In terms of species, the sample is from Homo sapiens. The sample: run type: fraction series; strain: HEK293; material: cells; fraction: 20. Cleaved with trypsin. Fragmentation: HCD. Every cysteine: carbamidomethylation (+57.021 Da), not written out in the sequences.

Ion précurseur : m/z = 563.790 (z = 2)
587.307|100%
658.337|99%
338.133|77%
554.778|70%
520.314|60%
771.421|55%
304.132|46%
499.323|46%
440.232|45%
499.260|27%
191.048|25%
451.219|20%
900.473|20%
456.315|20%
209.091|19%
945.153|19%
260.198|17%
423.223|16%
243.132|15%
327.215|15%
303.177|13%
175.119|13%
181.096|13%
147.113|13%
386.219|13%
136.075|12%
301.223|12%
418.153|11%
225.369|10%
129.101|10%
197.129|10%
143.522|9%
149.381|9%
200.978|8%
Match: EPQ(+0.98)LAFHQR [fairly confident]
Formula: C50H75N15O15; Theoretical neutral mass: 1125.5567 Da; Matched intensity: 61%; Bonds covered: 8 of 8; Protein match: 26S proteasome non-ATPase regulatory subunit 3 (PSMD3, O43242); Observed mass: 1125.565 Da; Order taken from the database: none
Peak identities: 587.31 [y4], 658.34 [y5], 338.13 [b3-H2O], 554.78 [parent-H2O²⁺], 771.42 [y6], 440.23 [y3], 499.26 [y8²⁺], 451.22 [b4-H2O], 900.47 [y7], 209.09 [b2-H2O], 243.13 [internal Q(+0.98)L], 303.18 [y2], 175.12 [y1], 386.22 [y6²⁺]